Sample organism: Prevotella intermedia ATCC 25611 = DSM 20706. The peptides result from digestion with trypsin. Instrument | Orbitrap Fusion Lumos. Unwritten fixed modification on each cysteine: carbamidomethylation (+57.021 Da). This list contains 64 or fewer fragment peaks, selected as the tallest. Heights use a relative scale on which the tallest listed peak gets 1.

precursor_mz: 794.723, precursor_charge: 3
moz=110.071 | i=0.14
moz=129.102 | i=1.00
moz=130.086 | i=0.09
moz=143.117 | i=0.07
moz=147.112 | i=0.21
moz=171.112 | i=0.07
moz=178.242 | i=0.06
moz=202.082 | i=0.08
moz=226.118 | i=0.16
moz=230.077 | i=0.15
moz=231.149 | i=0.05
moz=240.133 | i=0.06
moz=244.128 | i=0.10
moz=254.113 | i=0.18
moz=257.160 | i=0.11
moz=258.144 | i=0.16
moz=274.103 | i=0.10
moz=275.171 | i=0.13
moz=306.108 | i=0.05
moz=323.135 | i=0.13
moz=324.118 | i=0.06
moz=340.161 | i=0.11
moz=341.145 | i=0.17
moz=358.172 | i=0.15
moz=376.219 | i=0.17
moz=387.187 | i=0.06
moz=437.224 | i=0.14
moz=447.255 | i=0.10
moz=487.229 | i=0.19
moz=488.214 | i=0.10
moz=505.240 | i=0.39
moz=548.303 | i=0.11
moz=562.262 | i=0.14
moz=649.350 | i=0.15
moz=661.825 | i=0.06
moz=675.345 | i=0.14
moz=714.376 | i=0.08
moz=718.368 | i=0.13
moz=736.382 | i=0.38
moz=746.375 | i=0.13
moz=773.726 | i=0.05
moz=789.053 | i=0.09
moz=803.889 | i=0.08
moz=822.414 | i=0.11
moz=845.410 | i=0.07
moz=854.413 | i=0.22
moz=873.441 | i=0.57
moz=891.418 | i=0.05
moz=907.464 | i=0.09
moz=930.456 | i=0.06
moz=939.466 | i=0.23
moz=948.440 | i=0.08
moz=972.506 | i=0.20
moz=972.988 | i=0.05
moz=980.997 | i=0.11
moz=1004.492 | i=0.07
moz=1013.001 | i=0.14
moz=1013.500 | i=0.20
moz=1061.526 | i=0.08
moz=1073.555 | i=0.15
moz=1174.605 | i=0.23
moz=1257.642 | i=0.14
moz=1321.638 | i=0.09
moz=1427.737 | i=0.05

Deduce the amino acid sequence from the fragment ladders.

From precursor m/z 794.723 and charge 3+, the neutral mass comes to 2381.147 Da.

y ladder (C-terminus first), start = water + proton (19.018):
y1 147.112: +128.094 = K
y2 275.171: +128.059 = Q
y3 376.219: +101.048 = T
y4 447.255: +71.036 = A
y5 548.303: +101.048 = T
y6 649.350: +101.047 = T
y7 736.382: +87.032 = S
y8 873.441: +137.059 = H
y9 972.506: +99.065 = V
y10 1073.555: +101.049 = T
y11 1174.605: +101.050 = T
y12 1321.638: +147.033 = M(+15.99)
Last y -> MH+ (whole peptide): 1060.52 = an unresolved gap

b ladder, read from the N-terminal end, beginning with a proton (1.007):
b2 230.077: +229.070 = a gap that may be D + N (this step gives no order)
b3 358.172: +128.095 = K
b4 505.240: +147.068 = F
b5 562.262: +57.022 = G
b6 675.345: +113.083 = L/I
b8 891.418: +216.073 = a gap that may be D + T, or E + S (this step gives no order)
b9 948.440: +57.022 = G
b10 1061.526: +113.086 = L/I

Combined: [229.070 Da]KFGL[216.073 Da]GLM[Oxidation]TTVHSTTATQK. These steps give only the mass of each gap. I and L are not distinguished.

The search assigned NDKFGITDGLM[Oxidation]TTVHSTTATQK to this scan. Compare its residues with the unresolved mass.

The gap of 229.070 is ND, calculated 229.070.
The gap of 216.073 is TD, calculated 216.075.
Its calculated mass is 2381.153 Da, and the precursor gives 2381.147.

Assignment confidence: firm
Explained peaks: imm H = 110.071, y1-H2O = 129.102, y1-NH3 = 130.086, int GI-CO = 143.117, y1 = 147.112, int GI = 171.112, a2 = 202.082, b2 = 230.077, int DK = 244.128, y2-H2O = 257.160, y2-NH3 = 258.144, int TDG = 274.103, y2 = 275.171, b3-H2O = 340.161, b3-NH3 = 341.145, b3 = 358.172, y3 = 376.219, int GITD = 387.187, y8^2 = 437.224, y4 = 447.255, b4-H2O = 487.229, b4-NH3 = 488.214, b4 = 505.240, y5 = 548.303, b5 = 562.262, y6 = 649.350, b6 = 675.345, y14-CH4SO^2 = 714.376, y7-H2O = 718.368, y7 = 736.382, y14^2 = 746.375, prec-NH3^3 = 789.053, y15^2 = 803.889, y16-CH4SO^2 = 822.414, y16-H2O^2 = 845.410, y16^2 = 854.413, y8 = 873.441, b8 = 891.418, y18-CH4SO^2 = 907.464, y18-H2O^2 = 930.456, y18^2 = 939.466, b9 = 948.440, y9 = 972.506, y19-CH4SO^2 = 980.997, y19-NH3^2 = 1004.492, y19^2 = 1013.001, y19^2+i = 1013.500, b10 = 1061.526, y10 = 1073.555, y11 = 1174.605, y12-CH4SO = 1257.642, y12 = 1321.638, y14-CH4SO = 1427.737